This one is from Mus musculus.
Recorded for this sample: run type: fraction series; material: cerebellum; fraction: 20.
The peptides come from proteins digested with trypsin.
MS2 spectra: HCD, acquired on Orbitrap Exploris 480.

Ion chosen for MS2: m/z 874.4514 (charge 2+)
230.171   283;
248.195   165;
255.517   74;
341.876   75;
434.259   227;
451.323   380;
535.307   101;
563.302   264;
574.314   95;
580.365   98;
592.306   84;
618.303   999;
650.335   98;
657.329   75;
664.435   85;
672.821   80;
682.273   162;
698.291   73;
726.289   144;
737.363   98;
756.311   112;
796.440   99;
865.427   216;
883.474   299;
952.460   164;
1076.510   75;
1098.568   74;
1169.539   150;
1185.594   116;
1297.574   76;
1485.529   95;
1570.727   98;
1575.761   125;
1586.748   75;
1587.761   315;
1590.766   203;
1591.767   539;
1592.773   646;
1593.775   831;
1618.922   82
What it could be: {"[+304.2071]-EESSQSSEEK[+304.2071]": "near certain, 99%"}
Elemental formula: C59[13C]14H120N14[15N]4O30 | Calculated monoisotopic mass: 1746.8769 Da | Precursor error: +6.5 ppm | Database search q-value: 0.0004 | From protein: Ankyrin-2 (Ank2, Q8C8R3) | Taxon: Mus musculus | Precursor neutral mass: 1746.888 Da
Peak assignments: 451.323 (y1), 580.365 (y2), 796.440 (y4), 883.474 (y5), 1098.568 (y7), 1185.594 (y8), 434.259 (b1), 563.302 (b2), 650.335 (b3), 737.363 (b4), 865.427 (b5), 952.460 (b6), 1297.574 (b9), 535.307 (a2)